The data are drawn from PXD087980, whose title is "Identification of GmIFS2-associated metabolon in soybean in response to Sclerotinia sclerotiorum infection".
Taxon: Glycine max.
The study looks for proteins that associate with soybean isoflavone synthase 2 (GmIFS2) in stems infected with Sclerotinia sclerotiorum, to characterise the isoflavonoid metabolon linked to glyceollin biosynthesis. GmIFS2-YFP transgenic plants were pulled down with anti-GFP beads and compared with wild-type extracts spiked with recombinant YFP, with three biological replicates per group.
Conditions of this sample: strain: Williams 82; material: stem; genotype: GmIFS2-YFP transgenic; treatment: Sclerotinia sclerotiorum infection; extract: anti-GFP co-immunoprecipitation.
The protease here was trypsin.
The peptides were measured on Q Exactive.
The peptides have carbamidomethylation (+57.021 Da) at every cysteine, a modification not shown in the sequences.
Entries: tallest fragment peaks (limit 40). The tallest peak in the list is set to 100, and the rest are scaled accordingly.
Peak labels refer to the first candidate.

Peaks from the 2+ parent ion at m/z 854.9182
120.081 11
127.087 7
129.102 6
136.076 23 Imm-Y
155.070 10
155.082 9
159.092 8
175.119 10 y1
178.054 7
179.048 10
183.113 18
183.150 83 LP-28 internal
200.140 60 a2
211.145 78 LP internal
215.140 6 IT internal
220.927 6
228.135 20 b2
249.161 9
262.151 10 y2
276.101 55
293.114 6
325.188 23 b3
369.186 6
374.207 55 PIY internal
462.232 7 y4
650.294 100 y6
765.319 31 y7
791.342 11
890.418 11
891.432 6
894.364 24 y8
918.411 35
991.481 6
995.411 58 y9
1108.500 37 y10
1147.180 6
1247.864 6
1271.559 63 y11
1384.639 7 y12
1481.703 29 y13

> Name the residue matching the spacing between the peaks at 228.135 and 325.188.
The gap equals 97.053 and corresponds to proline (P), which has a residue mass of 97.053.

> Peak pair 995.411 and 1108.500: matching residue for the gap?
The gap is 113.089, which matches leucine or isoleucine (L/I), residue mass 113.084.

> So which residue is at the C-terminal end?
R = arginine.

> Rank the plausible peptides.
NLPIYITEN(+0.98)GMAESR
Confidence in the match: 0.99
Alternatives: none close

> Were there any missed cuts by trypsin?
No missed cleavages.